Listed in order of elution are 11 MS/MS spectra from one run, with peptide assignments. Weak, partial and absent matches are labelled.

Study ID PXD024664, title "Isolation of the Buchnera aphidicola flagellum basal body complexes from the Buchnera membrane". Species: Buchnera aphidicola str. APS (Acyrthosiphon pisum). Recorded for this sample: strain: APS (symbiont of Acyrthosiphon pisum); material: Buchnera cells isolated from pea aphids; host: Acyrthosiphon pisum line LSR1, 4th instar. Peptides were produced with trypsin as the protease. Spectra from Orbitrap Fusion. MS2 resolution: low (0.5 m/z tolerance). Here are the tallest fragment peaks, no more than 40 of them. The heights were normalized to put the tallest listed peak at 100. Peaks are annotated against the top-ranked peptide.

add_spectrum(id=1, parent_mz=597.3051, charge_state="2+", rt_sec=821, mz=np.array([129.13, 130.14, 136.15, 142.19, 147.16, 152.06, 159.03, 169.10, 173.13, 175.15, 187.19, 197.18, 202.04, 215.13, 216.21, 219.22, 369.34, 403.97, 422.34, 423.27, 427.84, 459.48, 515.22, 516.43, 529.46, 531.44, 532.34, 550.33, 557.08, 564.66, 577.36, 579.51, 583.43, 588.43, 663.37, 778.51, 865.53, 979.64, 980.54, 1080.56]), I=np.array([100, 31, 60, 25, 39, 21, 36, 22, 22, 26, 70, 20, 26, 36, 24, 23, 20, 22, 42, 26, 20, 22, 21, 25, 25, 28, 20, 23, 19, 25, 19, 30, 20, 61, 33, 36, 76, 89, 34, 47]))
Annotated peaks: no ion series assigned
Candidate peptides: unknown

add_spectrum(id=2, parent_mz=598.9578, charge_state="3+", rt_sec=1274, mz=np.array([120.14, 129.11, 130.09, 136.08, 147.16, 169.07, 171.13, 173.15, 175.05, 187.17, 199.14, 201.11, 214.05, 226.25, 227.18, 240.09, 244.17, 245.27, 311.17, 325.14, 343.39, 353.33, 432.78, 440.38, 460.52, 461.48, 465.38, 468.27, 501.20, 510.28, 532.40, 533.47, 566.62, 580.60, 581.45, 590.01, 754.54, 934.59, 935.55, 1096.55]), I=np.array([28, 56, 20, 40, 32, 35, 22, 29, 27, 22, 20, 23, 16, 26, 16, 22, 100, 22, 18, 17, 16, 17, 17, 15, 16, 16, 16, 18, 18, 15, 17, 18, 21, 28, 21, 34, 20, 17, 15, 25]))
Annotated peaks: no ion series assigned
Candidate peptides: none found

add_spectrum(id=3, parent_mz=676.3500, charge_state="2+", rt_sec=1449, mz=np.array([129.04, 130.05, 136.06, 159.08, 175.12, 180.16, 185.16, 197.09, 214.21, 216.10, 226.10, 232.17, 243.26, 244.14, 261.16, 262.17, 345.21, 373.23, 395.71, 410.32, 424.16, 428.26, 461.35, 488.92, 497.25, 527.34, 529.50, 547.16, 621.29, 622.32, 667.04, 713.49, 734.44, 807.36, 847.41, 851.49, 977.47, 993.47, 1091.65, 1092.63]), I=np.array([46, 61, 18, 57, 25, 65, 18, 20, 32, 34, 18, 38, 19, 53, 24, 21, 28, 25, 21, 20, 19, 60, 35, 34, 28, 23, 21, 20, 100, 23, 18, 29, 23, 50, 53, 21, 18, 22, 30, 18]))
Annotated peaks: no ion series assigned
Candidate peptides: no confident match

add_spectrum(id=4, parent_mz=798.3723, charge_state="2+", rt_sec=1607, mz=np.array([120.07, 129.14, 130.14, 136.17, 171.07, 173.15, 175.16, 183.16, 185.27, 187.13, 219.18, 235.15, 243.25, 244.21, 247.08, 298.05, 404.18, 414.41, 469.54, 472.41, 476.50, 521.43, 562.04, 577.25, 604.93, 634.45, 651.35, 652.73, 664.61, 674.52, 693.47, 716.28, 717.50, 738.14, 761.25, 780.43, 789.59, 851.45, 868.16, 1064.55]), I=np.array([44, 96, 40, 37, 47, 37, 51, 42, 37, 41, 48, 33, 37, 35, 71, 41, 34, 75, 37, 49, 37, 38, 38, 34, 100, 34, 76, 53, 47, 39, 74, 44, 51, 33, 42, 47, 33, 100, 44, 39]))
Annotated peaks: 175.16 [y1]; 651.35 [y5]; 851.45 [y7]; 1064.55 [y9]; 243.25 [b2]; 789.59 [precursor-18^2+]; 136.17 [imm. Y]
Candidate peptides:
#1 IEEC[Carbamidomethyl]NVTVPYSER: fairly high, 90%

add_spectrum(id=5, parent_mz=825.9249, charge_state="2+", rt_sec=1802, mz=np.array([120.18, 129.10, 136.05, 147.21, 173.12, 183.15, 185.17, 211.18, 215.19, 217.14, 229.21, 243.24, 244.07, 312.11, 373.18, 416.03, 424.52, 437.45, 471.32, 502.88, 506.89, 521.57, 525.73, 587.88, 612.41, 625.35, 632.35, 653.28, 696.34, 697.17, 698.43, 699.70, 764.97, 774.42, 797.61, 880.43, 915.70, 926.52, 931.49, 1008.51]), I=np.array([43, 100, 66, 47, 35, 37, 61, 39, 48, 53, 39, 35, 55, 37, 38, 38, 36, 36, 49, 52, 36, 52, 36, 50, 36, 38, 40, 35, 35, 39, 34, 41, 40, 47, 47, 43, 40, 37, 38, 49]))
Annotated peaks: 880.43 [y7]; 1008.51 [y8]; 217.14 [b2]; 312.11 [b3-18]; 625.35 [b6-18]; 120.18 [imm. F]
Candidate peptides:
#1 SELLSIQNNFSDKR: very low, 35%

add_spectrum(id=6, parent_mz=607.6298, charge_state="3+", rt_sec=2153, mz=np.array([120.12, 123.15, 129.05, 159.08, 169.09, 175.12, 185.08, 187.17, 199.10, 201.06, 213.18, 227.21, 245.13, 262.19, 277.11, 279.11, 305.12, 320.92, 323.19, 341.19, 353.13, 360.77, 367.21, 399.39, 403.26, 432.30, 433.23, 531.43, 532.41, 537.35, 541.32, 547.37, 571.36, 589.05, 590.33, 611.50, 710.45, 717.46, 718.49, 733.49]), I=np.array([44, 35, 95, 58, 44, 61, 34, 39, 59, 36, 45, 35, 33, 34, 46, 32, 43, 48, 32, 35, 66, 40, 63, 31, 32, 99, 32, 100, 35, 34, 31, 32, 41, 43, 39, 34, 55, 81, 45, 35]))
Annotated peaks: no ion series assigned
Candidate peptides: no confident match

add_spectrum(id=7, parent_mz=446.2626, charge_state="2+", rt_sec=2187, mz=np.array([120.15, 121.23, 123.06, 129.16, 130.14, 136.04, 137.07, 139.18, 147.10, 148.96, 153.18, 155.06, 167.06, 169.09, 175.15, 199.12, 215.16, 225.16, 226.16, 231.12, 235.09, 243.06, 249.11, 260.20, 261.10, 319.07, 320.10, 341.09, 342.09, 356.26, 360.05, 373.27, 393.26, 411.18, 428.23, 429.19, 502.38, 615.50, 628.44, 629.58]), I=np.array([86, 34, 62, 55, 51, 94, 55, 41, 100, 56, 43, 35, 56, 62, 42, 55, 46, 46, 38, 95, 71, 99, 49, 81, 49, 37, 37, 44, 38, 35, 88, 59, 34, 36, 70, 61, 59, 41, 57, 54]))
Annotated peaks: no ion series assigned
Candidate peptides: none found

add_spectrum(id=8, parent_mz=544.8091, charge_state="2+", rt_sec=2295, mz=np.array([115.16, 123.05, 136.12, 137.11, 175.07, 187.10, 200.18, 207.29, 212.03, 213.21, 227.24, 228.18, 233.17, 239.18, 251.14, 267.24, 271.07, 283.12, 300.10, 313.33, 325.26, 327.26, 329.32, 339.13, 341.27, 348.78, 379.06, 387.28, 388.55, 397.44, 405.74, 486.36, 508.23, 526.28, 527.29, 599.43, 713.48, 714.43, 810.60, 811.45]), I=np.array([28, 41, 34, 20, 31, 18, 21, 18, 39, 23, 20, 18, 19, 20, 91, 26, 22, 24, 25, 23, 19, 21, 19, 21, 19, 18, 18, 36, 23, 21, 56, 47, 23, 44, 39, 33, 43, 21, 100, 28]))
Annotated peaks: 175.07 [y1]; 387.28 [y3]; 486.36 [y4]; 599.43 [y5]; 713.48 [y6]; 810.60 [y7]; 405.74 [y7^2+]; 251.14 [a2]; 136.12 [imm. Y]; 714.43 [y6 isotope]; 811.45 [y7 isotope]
Candidate peptides:
#1 DYPNLVVLR: fairly high, 95%

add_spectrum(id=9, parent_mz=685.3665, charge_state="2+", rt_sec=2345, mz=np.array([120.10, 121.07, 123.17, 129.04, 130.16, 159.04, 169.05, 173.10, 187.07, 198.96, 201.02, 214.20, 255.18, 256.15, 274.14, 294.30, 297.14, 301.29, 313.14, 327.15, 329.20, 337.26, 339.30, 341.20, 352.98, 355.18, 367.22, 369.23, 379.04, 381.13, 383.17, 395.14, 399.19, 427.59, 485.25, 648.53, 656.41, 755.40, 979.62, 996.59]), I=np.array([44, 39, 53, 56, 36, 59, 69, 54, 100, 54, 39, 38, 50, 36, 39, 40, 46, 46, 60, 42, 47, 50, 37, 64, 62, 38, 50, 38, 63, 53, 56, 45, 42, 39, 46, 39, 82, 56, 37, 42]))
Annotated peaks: no ion series assigned
Candidate peptides: unassigned

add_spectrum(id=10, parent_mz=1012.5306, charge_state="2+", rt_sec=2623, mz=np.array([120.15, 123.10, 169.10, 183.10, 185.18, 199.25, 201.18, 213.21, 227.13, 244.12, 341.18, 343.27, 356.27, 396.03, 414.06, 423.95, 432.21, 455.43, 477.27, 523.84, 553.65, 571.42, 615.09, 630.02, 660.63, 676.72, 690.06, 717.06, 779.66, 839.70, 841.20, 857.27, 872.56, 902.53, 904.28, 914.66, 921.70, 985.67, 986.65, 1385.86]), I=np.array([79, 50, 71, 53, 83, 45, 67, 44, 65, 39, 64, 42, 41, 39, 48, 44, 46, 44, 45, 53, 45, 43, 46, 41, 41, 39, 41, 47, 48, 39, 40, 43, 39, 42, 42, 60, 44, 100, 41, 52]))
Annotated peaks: no ion series assigned
Candidate peptides: unknown

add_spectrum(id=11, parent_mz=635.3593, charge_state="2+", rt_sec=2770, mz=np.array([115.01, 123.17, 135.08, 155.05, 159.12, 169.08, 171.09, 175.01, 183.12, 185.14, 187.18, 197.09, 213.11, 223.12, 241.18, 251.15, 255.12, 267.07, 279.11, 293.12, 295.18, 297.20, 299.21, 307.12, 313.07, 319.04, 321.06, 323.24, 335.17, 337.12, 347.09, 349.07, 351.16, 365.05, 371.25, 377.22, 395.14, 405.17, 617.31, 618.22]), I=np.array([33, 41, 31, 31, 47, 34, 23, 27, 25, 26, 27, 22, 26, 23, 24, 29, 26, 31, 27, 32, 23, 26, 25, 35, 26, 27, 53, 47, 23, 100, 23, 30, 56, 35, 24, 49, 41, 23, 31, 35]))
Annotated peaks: no ion series assigned
Candidate peptides: no peptide assigned